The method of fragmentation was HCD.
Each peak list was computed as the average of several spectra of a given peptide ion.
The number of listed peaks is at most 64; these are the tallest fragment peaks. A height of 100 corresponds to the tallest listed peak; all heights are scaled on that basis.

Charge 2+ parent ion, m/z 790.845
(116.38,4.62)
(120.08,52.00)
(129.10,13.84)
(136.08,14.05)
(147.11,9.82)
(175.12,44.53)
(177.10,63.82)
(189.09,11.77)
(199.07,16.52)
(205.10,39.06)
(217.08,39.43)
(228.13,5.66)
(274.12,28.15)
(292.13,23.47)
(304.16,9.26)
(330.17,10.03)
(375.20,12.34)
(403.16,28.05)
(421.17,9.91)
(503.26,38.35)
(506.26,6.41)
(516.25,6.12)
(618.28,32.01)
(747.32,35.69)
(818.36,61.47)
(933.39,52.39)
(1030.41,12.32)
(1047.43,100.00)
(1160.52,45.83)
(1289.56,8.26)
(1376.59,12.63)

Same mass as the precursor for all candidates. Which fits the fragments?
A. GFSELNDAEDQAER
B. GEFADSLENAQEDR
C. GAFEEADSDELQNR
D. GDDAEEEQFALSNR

Answer: A (GFSELNDAEDQAER). A count of matched b and y ions gives 15 for A, 2 for B, 2 for C and 1 for D.

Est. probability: 99%
Ions assigned:
- 1047.43: y9
- 177.10: a2
- 818.36: y7
- 933.39: y8
- 120.08: imm F
- 1160.52: y10
- 175.12: y1
- 217.08: int SE
- 205.10: b2
- 503.26: y4
- 747.32: y6
- 618.28: y5
- 274.12: b3-H2O
- 403.16: b4-H2O
- 292.13: b3
- 199.07: int SE-H2O
- 1376.59: y12
- 375.20: y3
- 1030.41: y9-NH3
- 189.09: int SE-CO
- 330.17: int SEL
- 421.17: b4
- 304.16: y2
- 1289.56: y11
- 516.25: b5-H2O
- 228.13: int LN